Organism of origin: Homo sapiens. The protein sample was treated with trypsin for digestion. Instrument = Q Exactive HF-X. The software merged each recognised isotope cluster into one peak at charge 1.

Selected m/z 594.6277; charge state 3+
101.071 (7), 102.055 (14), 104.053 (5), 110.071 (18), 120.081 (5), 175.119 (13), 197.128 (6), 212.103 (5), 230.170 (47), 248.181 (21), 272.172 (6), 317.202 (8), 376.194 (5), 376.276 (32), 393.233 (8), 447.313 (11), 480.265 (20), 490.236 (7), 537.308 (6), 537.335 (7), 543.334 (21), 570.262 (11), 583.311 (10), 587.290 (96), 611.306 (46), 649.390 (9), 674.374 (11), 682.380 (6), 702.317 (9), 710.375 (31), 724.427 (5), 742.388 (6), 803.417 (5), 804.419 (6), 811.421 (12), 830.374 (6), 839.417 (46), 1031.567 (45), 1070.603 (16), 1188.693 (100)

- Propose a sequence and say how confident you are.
  [+229.1629]-YSMVELQDPNSNR
Match confidence: high
Other possibilities: none found

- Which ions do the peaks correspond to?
  101.07 [immonium Q], 102.06 [immonium E], 104.05 [immonium M], 175.12 [y_1+], 212.10 [internal PN], 230.17 [intact tag], 376.19 [y_3+], 393.23 [b_1+], 480.27 [b_2+], 490.24 [y_4+], 570.26 [y_5-NH3+], 583.31 [a_3+], 587.29 [y_5+], 611.31 [b_3+], 682.38 [a_4+], 702.32 [y_6+], 710.38 [b_4+], 811.42 [a_5+], 830.37 [y_7+], 839.42 [b_5+]

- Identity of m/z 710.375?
  m/z: 710.375 | Ion: b_4+ | Description: the first 4 residues (YSMV), charge 1+

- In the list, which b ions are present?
  b1, b2, b3, b4 and b5.

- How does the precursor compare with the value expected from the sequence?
  The calculated m/z equals 594.6278; accordingly, the error equals -0.2 ppm.